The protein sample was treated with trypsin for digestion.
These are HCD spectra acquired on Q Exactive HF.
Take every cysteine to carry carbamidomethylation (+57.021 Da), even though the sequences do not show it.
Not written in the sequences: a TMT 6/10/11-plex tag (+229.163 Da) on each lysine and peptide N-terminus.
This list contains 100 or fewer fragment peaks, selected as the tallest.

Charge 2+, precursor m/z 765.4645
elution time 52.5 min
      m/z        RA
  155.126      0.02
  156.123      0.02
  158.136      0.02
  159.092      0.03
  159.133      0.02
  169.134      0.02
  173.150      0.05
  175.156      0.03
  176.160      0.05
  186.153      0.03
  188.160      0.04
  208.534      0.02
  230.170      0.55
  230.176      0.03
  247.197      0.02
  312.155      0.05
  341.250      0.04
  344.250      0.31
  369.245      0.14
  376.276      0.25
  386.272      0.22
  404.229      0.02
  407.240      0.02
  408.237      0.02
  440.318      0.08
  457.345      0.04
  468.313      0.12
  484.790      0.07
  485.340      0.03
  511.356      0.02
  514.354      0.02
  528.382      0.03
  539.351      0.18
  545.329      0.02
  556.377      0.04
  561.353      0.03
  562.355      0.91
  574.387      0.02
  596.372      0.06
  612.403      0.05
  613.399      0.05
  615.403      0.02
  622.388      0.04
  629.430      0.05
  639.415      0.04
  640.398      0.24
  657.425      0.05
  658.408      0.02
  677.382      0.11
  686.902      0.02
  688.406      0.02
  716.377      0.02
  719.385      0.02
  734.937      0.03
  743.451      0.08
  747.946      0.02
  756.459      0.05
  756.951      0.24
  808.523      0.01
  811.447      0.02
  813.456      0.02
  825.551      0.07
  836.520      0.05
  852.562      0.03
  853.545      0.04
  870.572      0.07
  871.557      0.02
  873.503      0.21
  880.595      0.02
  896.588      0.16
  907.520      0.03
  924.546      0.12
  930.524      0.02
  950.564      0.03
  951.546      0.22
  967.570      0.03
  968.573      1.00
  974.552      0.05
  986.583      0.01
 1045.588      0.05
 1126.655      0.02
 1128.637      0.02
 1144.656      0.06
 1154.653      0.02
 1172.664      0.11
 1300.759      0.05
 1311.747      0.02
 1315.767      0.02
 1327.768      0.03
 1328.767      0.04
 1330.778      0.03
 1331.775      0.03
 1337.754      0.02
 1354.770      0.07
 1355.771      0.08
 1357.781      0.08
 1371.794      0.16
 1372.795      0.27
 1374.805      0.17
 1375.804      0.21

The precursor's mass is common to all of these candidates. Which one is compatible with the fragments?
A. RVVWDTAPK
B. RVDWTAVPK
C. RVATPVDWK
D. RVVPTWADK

RVATPVDWK (C).

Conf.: almost certain, 99%
Matched peaks:
y1: 376.28
y2: 562.36
y3: 677.38
y5: 873.50
y6: 974.55
y7: 1045.59
y8: 1144.66
b1: 386.27
b2: 485.34
b3: 556.38
b4: 657.43
b6: 853.55
b7: 968.57
b7^2+: 484.79
b8: 1154.65
y2-NH3: 545.33
y8-H2O: 1126.66
b2-NH3: 468.31
b3-NH3: 539.35
b4-H2O: 639.42
b4-NH3: 640.40
b6-NH3: 836.52
b7-H2O: 950.56
b7-NH3: 951.55
a2: 457.35
a3: 528.38
a4: 629.43
a6: 825.55
precursor-H2O^2+: 756.46
precursor-NH3^2+: 756.95
int(PVD): 312.16
Imm-W: 159.09
cleaved tag: 230.17